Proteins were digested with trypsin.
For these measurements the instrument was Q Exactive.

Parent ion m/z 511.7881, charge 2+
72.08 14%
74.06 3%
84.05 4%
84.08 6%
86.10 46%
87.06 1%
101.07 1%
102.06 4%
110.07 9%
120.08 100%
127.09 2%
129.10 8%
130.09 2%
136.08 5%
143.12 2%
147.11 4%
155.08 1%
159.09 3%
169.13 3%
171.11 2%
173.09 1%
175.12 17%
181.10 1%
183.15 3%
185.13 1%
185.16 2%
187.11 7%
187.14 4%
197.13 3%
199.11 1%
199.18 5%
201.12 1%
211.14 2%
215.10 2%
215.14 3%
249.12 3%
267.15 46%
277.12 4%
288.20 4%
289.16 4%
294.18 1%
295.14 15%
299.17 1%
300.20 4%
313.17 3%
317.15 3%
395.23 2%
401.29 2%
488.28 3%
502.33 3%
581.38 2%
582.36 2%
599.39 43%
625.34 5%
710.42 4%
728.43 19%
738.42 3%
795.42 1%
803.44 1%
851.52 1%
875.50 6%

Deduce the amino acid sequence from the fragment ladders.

Precursor m/z = 511.7881, charge = 2+, neutral mass = 1021.562 Da.

From the C-terminus, the y series, with water plus one proton (19.018) as its origin:
y1 175.12: +156.10 = R
y2 288.20: +113.08 = L/I
y3 401.29: +113.09 = L/I
y4 502.33: +101.04 = T
y5 599.39: +97.06 = P
y6 728.43: +129.04 = E
y7 875.50: +147.07 = F
From the last y ion to the intact peptide (MH+): 147.07 = F

The sequence assigned to this spectrum is FFEPTLLR, and its computed mass is 1021.560 Da. Caveat: nothing in these steps tells L from I.

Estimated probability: 99%
Fragment annotation:
74.06  imm T
84.05  imm E-H2O
86.10  imm L/I
102.06  imm E
120.08  imm F
171.11  internal-PT-CO
175.12  y1
181.10  internal-PT-H2O
187.14  internal-TL-CO
197.13  internal-TL-H2O
199.11  internal-PT
215.14  internal-TL
249.12  internal-FE-CO
267.15  a2
277.12  internal-FE
288.20  y2
295.14  b2
300.20  y5²⁺
401.29  y3
502.33  y4
581.38  y5-H2O
582.36  y5-NH3
599.39  y5
710.42  y6-H2O
728.43  y6
875.50  y7